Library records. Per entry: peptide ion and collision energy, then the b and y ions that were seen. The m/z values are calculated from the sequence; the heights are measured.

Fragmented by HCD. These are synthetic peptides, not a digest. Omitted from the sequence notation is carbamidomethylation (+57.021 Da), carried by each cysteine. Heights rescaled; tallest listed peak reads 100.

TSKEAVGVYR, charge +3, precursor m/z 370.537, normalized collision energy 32
[
175.119 (56) <y1>
189.087 (5) <b2>
317.182 (3) <b3>
338.182 (47) <y2>
437.251 (14) <y3>
446.225 (6) <b4>
494.272 (100) <y4>
517.262 (15) <b5>
593.341 (5) <y5>
664.378 (6) <y6>
793.420 (9) <y7>
]

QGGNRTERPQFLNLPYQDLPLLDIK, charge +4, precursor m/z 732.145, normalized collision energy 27
[
147.113 (8) <y1>
260.197 (6) <y2>
349.726 (5) <y6++>
375.224 (3) <y3>
500.255 (6) <b13+++>
537.950 (5) <b14+++>
657.869 (11) <y11++>
692.858 (3) <b12++>
698.445 (52) <y6>
705.684 (5) <b18+++>
714.411 (5) <y12++>
749.879 (34) <b13++>
806.421 (100) <b14++>
811.529 (5) <y7>
926.556 (19) <y8>
936.479 (21) <b16++>
1054.614 (10) <y9>
1058.022 (25) <b18++>
1114.564 (7) <b19++>
1217.678 (4) <y10>
]

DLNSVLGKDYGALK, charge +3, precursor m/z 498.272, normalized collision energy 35
[
147.113 (52) <y1>
229.118 (47) <b2>
260.197 (25) <y2>
331.234 (6) <y3>
343.161 (7) <b3>
388.255 (20) <y4>
397.724 (7) <y7++>
414.235 (13) <b8++>
426.235 (32) <y8++>
430.193 (4) <b4>
482.777 (67) <y9++>
532.311 (24) <y10++>
551.319 (36) <y5>
575.827 (45) <y11++>
632.848 (100) <y12++>
666.346 (34) <y6>
689.390 (3) <y13++>
794.441 (9) <y7>
851.462 (77) <y8>
964.546 (60) <y9>
1063.615 (8) <y10>
1150.647 (2) <y11>
]

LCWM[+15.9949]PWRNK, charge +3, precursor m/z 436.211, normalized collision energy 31
[
147.113 (4) <y1>
261.156 (2) <y2>
274.122 (9) <b2>
350.698 (12) <y5++>
417.257 (7) <y3>
424.216 (7) <y6++>
517.255 (8) <y7++>
597.271 (13) <y8++>
603.336 (4) <y4>
700.389 (100) <y5>
847.424 (13) <y6>
]

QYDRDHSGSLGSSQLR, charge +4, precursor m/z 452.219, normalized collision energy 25
[
144.605 (2) <y2++>
175.119 (16) <y1>
208.634 (2) <y3++>
252.150 (12) <y4++>
288.203 (57) <y2>
292.129 (2) <b2>
295.666 (9) <y5++>
349.481 (3) <b9+++>
387.176 (1) <b10+++>
406.183 (5) <b11+++>
408.175 (6) <b6++>
416.262 (68) <y3>
435.194 (11) <b12+++>
451.691 (6) <b7++>
464.204 (2) <b13+++>
480.202 (12) <b8++>
503.294 (68) <y4>
523.718 (100) <b9++>
564.791 (1) <y11++>
580.260 (20) <b10++>
590.326 (28) <y5>
608.771 (70) <b11++>
647.347 (26) <y6>
652.287 (15) <b12++>
678.284 (10) <b5>
695.803 (4) <b13++>
815.343 (3) <b6>
959.397 (1) <b8>
]

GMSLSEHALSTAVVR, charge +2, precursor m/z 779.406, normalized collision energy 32
[
175.119 (37) <y1>
189.069 (14) <b2>
274.187 (7) <y2>
276.101 (35) <b3>
373.256 (3) <y3>
444.293 (6) <y4>
476.217 (3) <b5>
477.280 (40) <y9++>
541.801 (9) <y10++>
545.341 (12) <y5>
585.317 (23) <y11++>
605.260 (4) <b6>
632.373 (46) <y6>
641.859 (13) <y12++>
685.375 (30) <y13++>
742.319 (20) <b7>
745.457 (67) <y7>
750.896 (4) <y14++>
813.356 (22) <b8>
816.494 (100) <y8>
926.440 (11) <b9>
953.553 (72) <y9>
1082.595 (31) <y10>
1169.627 (64) <y11>
1185.557 (5) <b12>
1282.711 (7) <y12>
1284.625 (5) <b13>
1369.743 (8) <y13>
1383.694 (5) <b14>
]

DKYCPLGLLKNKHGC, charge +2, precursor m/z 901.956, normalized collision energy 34
[
179.048 (10) <y1>
236.070 (13) <y2>
244.129 (45) <b2>
373.129 (100) <y3>
407.193 (51) <b3>
501.224 (18) <y4>
513.779 (4) <y9++>
567.223 (38) <b4>
570.321 (5) <y10++>
615.267 (28) <y5>
618.848 (23) <y11++>
664.276 (3) <b5>
698.863 (26) <y12++>
715.895 (3) <b12++>
743.362 (26) <y6>
777.360 (5) <b6>
780.395 (13) <y13++>
784.424 (8) <b13++>
812.935 (10) <b14++>
834.381 (2) <b7>
844.442 (15) <y14++>
856.446 (22) <y7>
947.466 (6) <b8>
969.530 (7) <y8>
1026.551 (29) <y9>
1060.550 (5) <b9>
1139.635 (8) <y10>
1188.645 (4) <b10>
1236.688 (55) <y11>
1302.688 (2) <b11>
1396.719 (8) <y12>
1430.782 (5) <b12>
]

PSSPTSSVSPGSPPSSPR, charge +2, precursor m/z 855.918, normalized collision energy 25
[
175.119 (1) <y1>
185.092 (3) <b2>
272.124 (7) <b3>
272.172 (7) <y2>
359.204 (4) <y3>
369.177 (1) <b4>
441.227 (28) <y9++>
446.236 (1) <y4>
470.225 (4) <b5>
484.743 (17) <y10++>
543.289 (7) <y5>
557.257 (4) <b6>
621.310 (1) <y13++>
640.341 (56) <y6>
644.289 (4) <b7>
720.360 (27) <y15++>
727.373 (7) <y7>
743.357 (8) <b8>
763.876 (12) <y16++>
784.395 (12) <y8>
807.392 (2) <y17++>
830.389 (12) <b9>
881.448 (100) <y9>
927.442 (1) <b10>
968.480 (80) <y10>
984.463 (1) <b11>
1067.548 (12) <y11>
1071.495 (9) <b12>
1154.580 (10) <y12>
1168.548 (1) <b13>
1241.612 (6) <y13>
1342.660 (3) <y14>
1439.713 (9) <y15>
]

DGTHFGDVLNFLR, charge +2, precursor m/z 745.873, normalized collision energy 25
[
173.056 (1) <b2>
175.119 (8) <y1>
274.103 (1) <b3>
288.203 (3) <y2>
411.162 (37) <b4>
435.271 (4) <y3>
528.741 (1) <b10++>
549.314 (9) <y4>
558.231 (37) <b5>
602.275 (1) <b11++>
609.325 (67) <y10++>
615.252 (6) <b6>
659.849 (11) <y11++>
662.398 (10) <y5>
688.359 (100) <y12++>
730.279 (15) <b7>
761.467 (21) <y6>
829.348 (7) <b8>
876.494 (7) <y7>
933.515 (59) <y8>
942.432 (5) <b9>
1056.474 (3) <b10>
1080.584 (43) <y9>
1203.543 (2) <b11>
1217.643 (3) <y10>
1316.627 (4) <b12>
]

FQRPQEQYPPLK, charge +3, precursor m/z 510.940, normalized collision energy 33
[
147.113 (17) <y1>
216.621 (3) <b3++>
227.655 (7) <y4++>
260.197 (4) <y2>
265.148 (1) <b4++>
276.134 (11) <b2>
329.177 (6) <b5++>
357.250 (25) <y3>
393.698 (11) <b6++>
432.235 (13) <b3>
454.302 (100) <y4>
457.728 (14) <b7++>
529.288 (2) <b4>
539.259 (10) <b8++>
550.293 (3) <y9++>
587.786 (2) <b9++>
617.366 (18) <y5>
628.343 (50) <y10++>
636.312 (1) <b10++>
657.347 (12) <b5>
692.373 (47) <y11++>
745.424 (5) <y6>
786.389 (15) <b6>
874.467 (6) <y7>
914.448 (18) <b7>
1002.525 (1) <y8>
1077.511 (6) <b8>
1099.578 (3) <y9>
]

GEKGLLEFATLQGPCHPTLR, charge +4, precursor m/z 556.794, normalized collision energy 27
[
175.119 (6) <y1>
187.071 (3) <b2>
243.655 (1) <y4++>
288.203 (2) <y2>
299.682 (1) <b6++>
312.185 (1) <y5++>
315.166 (3) <b3>
355.847 (2) <y9+++>
364.203 (7) <b7++>
372.188 (2) <b4>
389.251 (1) <y3>
392.200 (2) <y6++>
393.541 (6) <y10+++>
427.224 (9) <y11+++>
437.737 (9) <b8++>
440.727 (15) <y7++>
450.903 (2) <y12+++>
469.237 (76) <y8++>
473.256 (4) <b9++>
485.272 (14) <b5>
486.303 (35) <y4>
499.926 (3) <y13+++>
523.779 (5) <b10++>
533.267 (42) <y9++>
589.809 (43) <y10++>
598.356 (22) <b6>
623.362 (12) <y5>
637.337 (4) <y17+++>
640.332 (100) <y11++>
672.862 (2) <b13++>
675.851 (47) <y12++>
680.035 (2) <y18+++>
721.388 (4) <b14++>
727.398 (50) <b7>
749.385 (24) <y13++>
783.393 (3) <y6>
813.906 (4) <y14++>
874.467 (18) <b8>
880.446 (9) <y7>
937.467 (18) <y8>
945.504 (9) <b9>
1046.552 (8) <b10>
1065.526 (6) <y9>
]

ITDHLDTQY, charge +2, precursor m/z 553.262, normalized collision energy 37
[
182.081 (100) <y1>
215.139 (8) <b2>
290.658 (1) <b5++>
330.166 (3) <b3>
348.172 (16) <b6++>
398.695 (3) <b7++>
467.225 (76) <b4>
580.309 (27) <b5>
695.336 (39) <b6>
776.357 (1) <y6>
796.384 (10) <b7>
891.384 (1) <y7>
924.442 (3) <b8>
992.432 (1) <y8>
]

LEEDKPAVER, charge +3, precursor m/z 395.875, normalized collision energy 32
[
175.119 (12) <y1>
243.134 (6) <b2>
286.164 (8) <y5++>
304.162 (5) <y2>
350.211 (6) <y6++>
403.230 (6) <y3>
407.725 (2) <y7++>
472.246 (2) <y8++>
474.267 (13) <y4>
536.767 (4) <y9++>
571.320 (100) <y5>
699.415 (6) <y6>
814.442 (6) <y7>
943.484 (1) <y8>
]

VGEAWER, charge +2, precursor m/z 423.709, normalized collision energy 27
[
157.097 (17) <b2>
175.119 (7) <y1>
281.143 (1) <y4++>
286.140 (6) <b3>
304.162 (6) <y2>
345.664 (1) <y5++>
357.177 (2) <b4>
374.175 (1) <y6++>
490.241 (17) <y3>
543.256 (1) <b5>
561.278 (32) <y4>
672.299 (3) <b6>
690.321 (29) <y5>
747.342 (100) <y6>
]